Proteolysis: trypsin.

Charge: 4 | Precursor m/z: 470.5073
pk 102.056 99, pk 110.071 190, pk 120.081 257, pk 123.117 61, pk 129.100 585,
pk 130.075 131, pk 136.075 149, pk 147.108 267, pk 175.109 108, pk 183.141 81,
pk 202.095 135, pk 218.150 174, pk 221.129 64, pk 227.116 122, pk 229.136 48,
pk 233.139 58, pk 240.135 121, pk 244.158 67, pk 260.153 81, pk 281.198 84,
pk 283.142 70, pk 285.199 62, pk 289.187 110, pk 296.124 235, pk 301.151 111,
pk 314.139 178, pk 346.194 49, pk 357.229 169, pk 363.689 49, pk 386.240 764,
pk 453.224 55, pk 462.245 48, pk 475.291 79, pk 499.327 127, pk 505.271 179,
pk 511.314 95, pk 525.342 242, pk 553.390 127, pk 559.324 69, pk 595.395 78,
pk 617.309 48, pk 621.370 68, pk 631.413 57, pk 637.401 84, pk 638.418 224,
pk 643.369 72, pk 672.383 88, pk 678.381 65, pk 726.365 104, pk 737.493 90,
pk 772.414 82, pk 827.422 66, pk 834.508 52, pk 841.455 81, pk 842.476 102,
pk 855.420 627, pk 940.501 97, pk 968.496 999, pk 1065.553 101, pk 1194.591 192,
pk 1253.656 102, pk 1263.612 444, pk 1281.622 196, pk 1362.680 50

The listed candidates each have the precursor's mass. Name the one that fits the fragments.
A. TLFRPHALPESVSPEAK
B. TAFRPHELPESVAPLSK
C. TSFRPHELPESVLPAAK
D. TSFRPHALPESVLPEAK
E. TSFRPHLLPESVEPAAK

Final answer: C, TSFRPHELPESVLPAAK.

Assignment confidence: 0.99
Peak identities: E immonium = 102.056 | H immonium = 110.071 | F immonium = 120.081 | y2 = 218.150 | PAA internal = 240.135 | y3 = 289.187 | b6++ = 363.689 | y4 = 386.240 | y5 = 499.327 | b6 = 726.365 | a7 = 827.422 | b7 = 855.420 | a8 = 940.501 | b8 = 968.496 | b9 = 1065.553 | b10 = 1194.591 | b11-H2O = 1263.612 | b11 = 1281.622 | b12-H2O = 1362.680